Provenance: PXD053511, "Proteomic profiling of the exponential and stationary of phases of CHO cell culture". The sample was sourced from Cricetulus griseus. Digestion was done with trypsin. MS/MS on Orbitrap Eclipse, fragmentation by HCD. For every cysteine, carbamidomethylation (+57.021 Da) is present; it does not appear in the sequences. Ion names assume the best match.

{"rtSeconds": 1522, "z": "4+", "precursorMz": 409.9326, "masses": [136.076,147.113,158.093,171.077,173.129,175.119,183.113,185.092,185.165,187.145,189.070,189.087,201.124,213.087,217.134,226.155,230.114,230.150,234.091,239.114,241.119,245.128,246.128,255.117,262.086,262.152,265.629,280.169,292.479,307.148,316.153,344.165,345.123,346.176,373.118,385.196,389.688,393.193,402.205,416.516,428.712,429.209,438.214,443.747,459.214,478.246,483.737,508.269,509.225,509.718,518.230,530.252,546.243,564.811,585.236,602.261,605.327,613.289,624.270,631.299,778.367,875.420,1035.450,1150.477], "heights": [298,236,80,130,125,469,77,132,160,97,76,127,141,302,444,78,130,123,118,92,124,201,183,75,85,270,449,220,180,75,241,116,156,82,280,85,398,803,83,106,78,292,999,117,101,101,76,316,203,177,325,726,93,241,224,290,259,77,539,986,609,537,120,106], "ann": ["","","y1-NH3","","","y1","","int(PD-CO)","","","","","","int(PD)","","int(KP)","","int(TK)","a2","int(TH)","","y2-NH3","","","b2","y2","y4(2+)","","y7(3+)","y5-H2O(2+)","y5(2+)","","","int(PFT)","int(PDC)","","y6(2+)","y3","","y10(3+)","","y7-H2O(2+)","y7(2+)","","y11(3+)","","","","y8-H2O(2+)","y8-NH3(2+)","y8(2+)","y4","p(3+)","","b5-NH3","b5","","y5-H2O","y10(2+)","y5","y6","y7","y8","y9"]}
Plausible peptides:
- CTKPDCPFTHMSR [secure]
Modified residues: only the fixed ones; Elemental formula: C67H105N21O21S3; Matched intensity: 72%; Bond coverage: 11 of 12; Measured neutral mass: 1635.701 Da